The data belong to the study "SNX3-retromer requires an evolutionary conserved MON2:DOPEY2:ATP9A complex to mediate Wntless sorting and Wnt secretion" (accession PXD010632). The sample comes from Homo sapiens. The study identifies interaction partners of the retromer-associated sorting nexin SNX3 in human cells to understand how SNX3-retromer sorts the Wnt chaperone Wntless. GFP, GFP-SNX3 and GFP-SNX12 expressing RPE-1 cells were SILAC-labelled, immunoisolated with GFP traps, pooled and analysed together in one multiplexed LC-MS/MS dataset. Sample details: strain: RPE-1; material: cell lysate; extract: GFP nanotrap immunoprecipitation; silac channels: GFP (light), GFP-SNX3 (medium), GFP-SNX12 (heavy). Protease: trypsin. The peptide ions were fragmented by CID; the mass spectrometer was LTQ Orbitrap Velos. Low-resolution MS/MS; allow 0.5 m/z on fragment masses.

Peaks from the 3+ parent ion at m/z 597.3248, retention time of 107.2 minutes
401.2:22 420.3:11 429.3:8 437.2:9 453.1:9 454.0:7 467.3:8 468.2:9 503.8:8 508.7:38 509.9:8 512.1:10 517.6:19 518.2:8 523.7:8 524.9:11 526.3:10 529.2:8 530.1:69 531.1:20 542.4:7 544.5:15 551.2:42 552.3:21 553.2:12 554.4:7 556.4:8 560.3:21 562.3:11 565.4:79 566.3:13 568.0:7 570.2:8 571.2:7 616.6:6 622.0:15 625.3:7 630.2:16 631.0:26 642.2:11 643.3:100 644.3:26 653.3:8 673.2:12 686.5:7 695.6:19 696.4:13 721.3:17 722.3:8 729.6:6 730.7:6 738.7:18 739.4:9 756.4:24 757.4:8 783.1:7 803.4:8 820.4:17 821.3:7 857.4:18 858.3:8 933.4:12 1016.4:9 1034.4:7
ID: GPVR(+10)EGDVLTLLESER(+10)
P(correct): 0.99
Modified residues: a heavy SILAC label on R4 and a heavy SILAC label on R16
Molecular formula: C63[13C]12H128N14[15N]8O27
Calculated monoisotopic mass: 1788.9485 Da
Error: +2.3 ppm
Intensity explained: 56%
Bonds covered: 8 of 15
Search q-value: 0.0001
From protein: Small ribosomal subunit protein eS28 (RPS28, P62857)
Protein positions: 48-63
Observed mass: 1788.953 Da
Stretches of unproven order: G1-R4, E5-D7, S14-R16
Interpreted peaks: y3 at 401.2 | b4 at 420.3 | y7²⁺ at 429.3 | b9²⁺ at 467.3 | b10-H2O²⁺ at 508.7 | y4 at 530.1 | y4+i at 531.1 | b11-H2O²⁺ at 565.4 | y5-H2O at 625.3 | b12²⁺ at 631.0 | y5 at 643.3 | y5+i at 644.3 | b13²⁺ at 695.6 | b7 at 721.3 | b7+i at 722.3 | b14²⁺ or y6-NH3 at 739.4 | y6 at 756.4 | y6+i at 757.4 | b8 at 820.4 | b8+i at 821.3 | y7 at 857.4 | y7+i at 858.3 | b9 at 933.4 | b10 at 1034.4